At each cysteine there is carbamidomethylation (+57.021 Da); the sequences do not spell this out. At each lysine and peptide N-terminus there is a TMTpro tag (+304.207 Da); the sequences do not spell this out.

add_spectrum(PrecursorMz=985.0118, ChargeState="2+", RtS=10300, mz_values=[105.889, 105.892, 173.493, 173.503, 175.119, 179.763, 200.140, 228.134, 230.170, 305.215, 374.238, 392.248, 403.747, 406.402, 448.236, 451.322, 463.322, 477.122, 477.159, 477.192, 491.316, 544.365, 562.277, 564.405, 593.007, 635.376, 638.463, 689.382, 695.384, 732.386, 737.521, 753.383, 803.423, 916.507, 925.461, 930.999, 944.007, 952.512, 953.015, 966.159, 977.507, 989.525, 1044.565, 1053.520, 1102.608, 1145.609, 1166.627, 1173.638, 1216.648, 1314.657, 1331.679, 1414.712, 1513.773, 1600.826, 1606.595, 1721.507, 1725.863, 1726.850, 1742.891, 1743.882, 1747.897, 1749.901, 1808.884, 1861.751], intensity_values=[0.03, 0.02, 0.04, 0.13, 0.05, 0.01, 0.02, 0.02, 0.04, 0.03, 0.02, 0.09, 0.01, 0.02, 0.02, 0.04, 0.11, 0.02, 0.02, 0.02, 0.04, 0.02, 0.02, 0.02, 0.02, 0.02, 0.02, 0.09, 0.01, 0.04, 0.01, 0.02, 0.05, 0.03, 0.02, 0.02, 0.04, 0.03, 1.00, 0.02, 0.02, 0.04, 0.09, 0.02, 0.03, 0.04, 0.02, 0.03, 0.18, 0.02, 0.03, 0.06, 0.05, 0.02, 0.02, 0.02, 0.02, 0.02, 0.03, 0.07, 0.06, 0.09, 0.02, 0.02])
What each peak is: [(175.12, "y(1)"), (448.24, "y(3)"), (562.28, "y(4)"), (732.39, "y(6)"), (803.42, "y(7)"), (916.51, "y(8)"), (1044.57, "y(9)"), (1145.61, "y(10)"), (1216.65, "y(11)"), (1331.68, "y(12)"), (392.25, "b(1)"), (491.32, "b(2)"), (753.38, "b(4)"), (925.46, "b(6)"), (1053.52, "b(7)"), (1314.66, "y(12)-NH3"), (1414.71, "y(13)-CH4SO"), (689.38, "b(4)-CH4SO"), (989.53, "b(7)-CH4SO"), (1102.61, "b(8)-CH4SO"), (463.32, "a(2)"), (953.02, "precursor-CH4SO^2"), (305.22, "cleaved tag")]
Likeliest peptide: SVM[Oxidation]DATQIAGLNCLR [confident]
Modifications: oxidation on M3
Formula: C75[13C]7H142N22[15N]2O27S2
Monoisotopic mass: 1968.0093 Da
Precursor mass error: -0.1 ppm
Share of listed intensity explained: 65%
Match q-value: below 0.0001
Taxon: Mus musculus
Neutral mass: 1968.009 Da
Residues whose order the peaks leave open: G10-L11, C13-L14

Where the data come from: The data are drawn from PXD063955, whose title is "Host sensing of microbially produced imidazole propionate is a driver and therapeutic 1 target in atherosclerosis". The sample was taken from Mus musculus. enzyme=trypsin. MS2 spectra: HCD, acquired on Orbitrap Fusion.